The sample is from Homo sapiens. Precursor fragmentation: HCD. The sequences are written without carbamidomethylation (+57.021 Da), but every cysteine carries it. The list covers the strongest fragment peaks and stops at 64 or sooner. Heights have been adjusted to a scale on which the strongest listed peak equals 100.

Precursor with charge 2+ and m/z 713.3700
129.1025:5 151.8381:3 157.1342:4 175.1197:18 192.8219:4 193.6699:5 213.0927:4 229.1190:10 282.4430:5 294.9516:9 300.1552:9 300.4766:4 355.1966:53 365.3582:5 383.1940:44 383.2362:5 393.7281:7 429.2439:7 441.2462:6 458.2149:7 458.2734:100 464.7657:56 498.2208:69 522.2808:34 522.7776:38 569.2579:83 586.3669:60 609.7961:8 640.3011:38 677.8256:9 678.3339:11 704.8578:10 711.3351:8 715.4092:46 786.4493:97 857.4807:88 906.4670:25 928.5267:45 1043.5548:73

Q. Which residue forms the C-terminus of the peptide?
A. Arginine, i.e. R.

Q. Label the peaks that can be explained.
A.
y(1): 175.12
int(ID): 229.12
int(AID): 300.16
a(4): 355.20
b(4): 383.19
y(7)(2+): 393.73
y(8)(2+): 429.24
y(4)-NH3: 441.25
y(4): 458.27
y(9)(2+): 464.77
b(5): 498.22
y(10)(2+): 522.28
y(10)(2+) 13C: 522.78
b(6): 569.26
y(5): 586.37
b(7): 640.30
parent-NH3(2+): 704.86
b(8): 711.34
y(6): 715.41
y(7): 786.45
y(8): 857.48
y(9): 928.53
y(10): 1043.55

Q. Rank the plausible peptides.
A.
1. (pyro)-QSAIDAAAEKPSVR 99%

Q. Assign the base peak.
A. mz=458.2734; ion=y(4); description=the last 4 residues (PSVR), charge 1+

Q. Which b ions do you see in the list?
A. b4, b5, b6, b7 and b8.

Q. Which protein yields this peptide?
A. Branched-chain alpha-ketoacid dehydrogenase kinase (BCKDK, O14874), residues 56 to 69.